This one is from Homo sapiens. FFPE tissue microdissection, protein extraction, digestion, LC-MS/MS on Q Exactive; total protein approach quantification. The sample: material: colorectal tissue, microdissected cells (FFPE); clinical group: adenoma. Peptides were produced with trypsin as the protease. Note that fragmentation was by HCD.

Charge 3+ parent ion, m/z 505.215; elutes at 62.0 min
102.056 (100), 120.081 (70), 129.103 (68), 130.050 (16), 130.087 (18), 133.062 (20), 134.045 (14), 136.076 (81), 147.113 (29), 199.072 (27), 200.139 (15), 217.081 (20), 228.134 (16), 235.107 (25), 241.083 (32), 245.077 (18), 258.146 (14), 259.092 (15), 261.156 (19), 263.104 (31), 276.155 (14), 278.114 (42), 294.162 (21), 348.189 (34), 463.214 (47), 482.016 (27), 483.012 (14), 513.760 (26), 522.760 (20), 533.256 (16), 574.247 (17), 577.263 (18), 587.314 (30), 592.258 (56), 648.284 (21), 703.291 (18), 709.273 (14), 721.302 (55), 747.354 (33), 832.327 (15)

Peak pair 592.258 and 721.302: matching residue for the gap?
Measured gap 129.044 versus residue mass 129.043: a match to glutamate (E).

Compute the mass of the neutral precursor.
The neutral mass is 1512.623 Da, from (m/z − 1.00728) × 3.

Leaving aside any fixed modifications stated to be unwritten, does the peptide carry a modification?
No, none to report.

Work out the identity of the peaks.
147.113 (y1+ +K), 261.156 (y2+ +N), 348.189 (y3+ +S), 463.214 (y4+ +D), 592.258 (y5+ +E), 721.302 (y6+ +E), 278.114 (b2+ +YN), 577.263 (b5+ +LDA), 129.103 (y1-H2O+), 130.087 (y1-NH3+), 574.247 (y5-H2O+), 703.291 (y6-H2O+), 832.327 (y7-H2O+), 102.056 (Imm-E), 136.076 (Imm-Y)

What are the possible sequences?
YNLDASEEEDSNK, near certain

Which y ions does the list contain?
y1, y2, y3, y4, y5 and y6.